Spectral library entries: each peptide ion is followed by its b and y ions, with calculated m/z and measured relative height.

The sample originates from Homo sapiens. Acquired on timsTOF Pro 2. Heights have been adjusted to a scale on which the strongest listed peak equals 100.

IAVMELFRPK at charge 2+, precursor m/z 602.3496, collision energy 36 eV
789.462,"100" (y6)
660.419,"91" (y5)
1019.571,"59" (y8)
284.197,"58" (b3)
547.335,"57" (y4)
1090.608,"48" (y9)
920.502,"32" (y7)
400.267,"32" (y3)
960.534,"31" (b8)
544.280,"30" (b5)

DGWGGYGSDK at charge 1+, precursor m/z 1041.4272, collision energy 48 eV
406.193,"100" (y4)
636.241,"64" (b6)
683.299,"61" (y7)
473.178,"52" (b5)
569.257,"50" (y5)
869.379,"49" (y8)
895.322,"49" (b9)
626.278,"35" (y6)
926.400,"25" (y9)

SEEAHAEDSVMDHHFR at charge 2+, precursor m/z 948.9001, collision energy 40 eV
596.305,"100" (y4)
956.359,"76" (b9)
842.373,"64" (y6)
554.221,"57" (b5)
625.258,"52" (b6)
346.124,"49" (b3)
711.332,"46" (y5)
754.300,"46" (b7)
1272.543,"43" (y10)
1028.473,"34" (y8)
1143.500,"29" (y9)
417.162,"20" (b4)
1301.495,"17" (b12)
869.327,"16" (b8)
1343.580,"14" (y11)
1480.639,"13" (y12)
1055.428,"7" (b10)

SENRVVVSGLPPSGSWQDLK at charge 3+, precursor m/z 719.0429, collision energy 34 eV
557.780,"100" (y10 2+)
260.197,"47" (y2)
464.746,"36" (b9 2+)
1017.500,"36" (y9)
1041.569,"36" (b10)
509.254,"30" (y9 2+)
776.394,"30" (y6)
1114.553,"30" (y10)
784.431,"28" (b7)
920.447,"27" (y8)
928.485,"26" (b9)
686.349,"25" (y13 2+)
833.415,"24" (y7)
487.226,"22" (b4)
685.363,"14" (b6)

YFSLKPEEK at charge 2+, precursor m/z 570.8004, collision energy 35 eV
630.346,"100" (y5)
502.251,"87" (y4)
405.198,"63" (y3)
398.171,"52" (b3)
830.462,"40" (y7)
743.430,"31" (y6)
977.530,"22" (y8)
865.445,"18" (b7)
639.350,"10" (b5)

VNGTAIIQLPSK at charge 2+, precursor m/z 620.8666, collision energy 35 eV
869.545,"100" (y8)
271.140,"80" (b3)
572.340,"69" (y5)
798.508,"56" (y7)
331.198,"37" (y3)
685.424,"37" (y6)
444.282,"35" (y4)
669.393,"33" (b7)
797.452,"33" (b8)
970.593,"32" (y9)
1027.615,"28" (y10)
1141.658,"27" (y11)
372.188,"6" (b4)

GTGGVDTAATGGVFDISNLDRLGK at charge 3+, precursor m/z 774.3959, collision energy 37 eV
717.391,"100" (y13 2+)
867.463,"74" (y17 2+)
917.987,"66" (y18 2+)
796.426,"65" (y15 2+)
975.500,"60" (y19 2+)
745.902,"54" (y14 2+)
273.119,"51" (b4)
831.944,"51" (y16 2+)
588.346,"50" (y5)
902.505,"48" (y8)
1433.775,"47" (y13)
372.188,"35" (b5)
1015.589,"22" (y9)
1277.685,"11" (y11)
1082.056,"8" (y22 2+)

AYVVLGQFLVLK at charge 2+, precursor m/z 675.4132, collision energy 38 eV
260.197,"100" (y2)
804.498,"100" (y7)
334.176,"71" (b3)
917.582,"61" (y8)
433.245,"46" (b4)
472.349,"43" (y4)
1016.650,"37" (y9)
235.108,"36" (b2)
731.409,"31" (b7)
1115.719,"29" (y10)
359.265,"25" (y3)
619.418,"14" (y5)

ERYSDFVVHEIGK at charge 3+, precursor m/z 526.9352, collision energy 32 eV
651.273,"100" (b5)
292.164,"96" (y5 2+)
647.327,"71" (y11 2+)
996.479,"71" (b8)
897.410,"70" (b7)
317.218,"54" (y3)
326.140,"48" (b5 2+)
798.342,"45" (b6)
536.246,"45" (b4)
781.457,"45" (y7)
446.261,"42" (y4)
449.209,"41" (b7 2+)
567.272,"40" (b9 2+)
583.320,"31" (y5)
682.388,"23" (y6)

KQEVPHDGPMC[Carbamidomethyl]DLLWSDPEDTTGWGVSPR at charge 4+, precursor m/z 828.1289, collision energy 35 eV
359.204,"100" (y3)
651.310,"72" (y12 2+)
515.294,"64" (y5)
758.394,"58" (y7)
1004.948,"49" (b17 2+)
446.220,"45" (b8 2+)
1301.612,"40" (y12)
697.795,"37" (b12 2+)
1204.559,"36" (y11)
859.442,"34" (y8)
810.879,"33" (b14 2+)
901.921,"33" (y16 2+)
903.919,"31" (b15 2+)
1296.062,"31" (y23 2+)
754.337,"29" (b13 2+)
947.435,"26" (b16 2+)
1305.068,"26" (b23 2+)
701.373,"24" (y6)
485.272,"23" (b4)
719.383,"23" (b6)
1175.509,"23" (b20 2+)
834.410,"20" (b7)
458.272,"20" (y4)
1426.618,"18" (b25 2+)
351.190,"18" (y6 2+)
1075.517,"18" (y10)
272.172,"17" (y2)
960.490,"14" (y9)
1394.583,"12" (b12)
891.432,"8" (b8)
1364.592,"5" (y24 2+)
1416.639,"5" (y13)

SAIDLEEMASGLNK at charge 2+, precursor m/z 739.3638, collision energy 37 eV
849.413,"100" (y8)
518.293,"88" (y5)
978.456,"56" (y9)
589.330,"48" (y6)
720.371,"37" (y7)
387.187,"34" (b4)
431.261,"31" (y4)
758.357,"30" (b7)
889.397,"30" (b8)
1091.540,"29" (y10)
500.271,"25" (b5)
1319.651,"22" (y12)
960.434,"15" (b9)
1206.567,"11" (y11)
629.314,"9" (b6)
1217.572,"4" (b12)

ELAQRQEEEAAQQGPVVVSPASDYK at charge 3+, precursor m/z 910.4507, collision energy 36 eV
981.998,"100" (b18 2+)
726.389,"99" (b6)
1244.109,"94" (y23 2+)
581.311,"90" (y11 2+)
592.781,"89" (b10 2+)
673.851,"89" (y13 2+)
773.399,"86" (y15 2+)
609.822,"79" (y12 2+)
692.329,"76" (b12 2+)
628.299,"74" (b11 2+)
737.880,"68" (y14 2+)
1184.554,"64" (b10)
855.432,"63" (b7)
1025.514,"63" (b19 2+)
767.357,"59" (y7)
680.325,"53" (y6)
756.358,"53" (b13 2+)
932.463,"50" (b17 2+)
1161.615,"48" (y11)
882.929,"44" (b16 2+)
965.494,"44" (y9)
833.395,"42" (b15 2+)
1568.730,"40" (b14)
808.918,"39" (y16 2+)
784.869,"38" (b14 2+)
1346.695,"38" (y13)
1511.708,"38" (b13)
1218.636,"34" (y12)
1255.591,"34" (b11)
1383.650,"28" (b12)
866.425,"20" (y8)
984.474,"20" (b8)
512.235,"16" (y4)
1113.517,"16" (b9)

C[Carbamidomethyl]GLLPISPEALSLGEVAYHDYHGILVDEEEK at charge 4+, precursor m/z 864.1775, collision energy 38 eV
1051.987,"100" (y18 2+)
331.143,"72" (b3)
861.420,"51" (y7)
1357.153,"50" (y24 2+)
1004.514,"50" (b19 2+)
649.268,"28" (y5)
1151.613,"26" (b11)
748.336,"8" (y6)